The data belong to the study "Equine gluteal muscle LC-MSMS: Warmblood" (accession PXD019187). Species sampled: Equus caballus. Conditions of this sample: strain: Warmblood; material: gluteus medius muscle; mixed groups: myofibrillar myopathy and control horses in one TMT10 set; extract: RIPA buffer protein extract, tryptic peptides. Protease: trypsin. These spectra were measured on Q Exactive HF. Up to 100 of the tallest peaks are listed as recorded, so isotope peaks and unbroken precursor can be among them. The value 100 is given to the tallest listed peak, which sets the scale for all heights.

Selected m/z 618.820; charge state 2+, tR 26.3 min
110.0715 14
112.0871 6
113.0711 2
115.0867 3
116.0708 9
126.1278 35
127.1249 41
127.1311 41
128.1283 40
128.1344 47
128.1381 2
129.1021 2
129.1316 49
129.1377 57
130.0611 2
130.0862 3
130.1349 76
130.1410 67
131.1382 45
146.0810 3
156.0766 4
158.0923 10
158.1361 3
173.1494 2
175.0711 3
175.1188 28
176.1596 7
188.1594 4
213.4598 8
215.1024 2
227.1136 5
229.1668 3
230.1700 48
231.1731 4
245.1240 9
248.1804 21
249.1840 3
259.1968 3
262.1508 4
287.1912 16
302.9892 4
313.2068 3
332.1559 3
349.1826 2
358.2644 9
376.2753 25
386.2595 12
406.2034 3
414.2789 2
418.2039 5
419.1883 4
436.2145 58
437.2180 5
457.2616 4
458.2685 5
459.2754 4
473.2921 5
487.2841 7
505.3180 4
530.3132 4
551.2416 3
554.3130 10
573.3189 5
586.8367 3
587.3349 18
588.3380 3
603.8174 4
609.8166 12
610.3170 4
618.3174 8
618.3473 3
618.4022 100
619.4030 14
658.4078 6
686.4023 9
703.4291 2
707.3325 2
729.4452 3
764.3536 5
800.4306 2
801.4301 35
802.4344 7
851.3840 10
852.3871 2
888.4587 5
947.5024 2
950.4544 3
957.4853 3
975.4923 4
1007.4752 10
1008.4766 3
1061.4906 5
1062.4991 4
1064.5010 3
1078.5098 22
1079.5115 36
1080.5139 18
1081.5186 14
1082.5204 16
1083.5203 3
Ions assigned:
130.1349	reporter
130.1410	reporter
436.2145	y4
129.1377	reporter
129.1316	reporter
230.1700	whole tag
128.1344	reporter
131.1382	reporter
127.1311	reporter
127.1249	reporter
128.1283	reporter
126.1278	reporter
801.4301	b7
175.1188	y1
587.3349	b5
287.1912	b1
386.2595	b2
609.8166	parent-H2O++
851.3840	y9
158.0923	y1-NH3
358.2644	a2
686.4023	b6
245.1240	y2-NH3
802.4344	b7 isotope
658.4078	a6
112.0871	immonium R-NH3
473.2921	b3
437.2180	y4 isotope
764.3536	y8
418.2039	y4-H2O
888.4587	b8
975.4923	b9
610.3170	parent-H2O++ isotope
419.1883	y4-NH3
231.1731	whole tag isotope
530.3132	b4
262.1508	y2
332.1559	y3-NH3
175.0711	internal SS
957.4853	b9-H2O
551.2416	y5
950.4544	y10
588.3380	b5 isotope
259.1968	a1
707.3325	y7
349.1826	y3
128.1381	reporter
852.3871	y9 isotope
947.5024	a9
215.1024	internal VD
Likeliest peptide: (+229.16)-GVSGGVDSSSR [99%]
Theoretical neutral mass: 1235.6309 Da; Intensity explained: 66%; Bond coverage: 10 of 10; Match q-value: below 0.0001; Organism: Equus caballus; Residues whose order the peaks leave open: none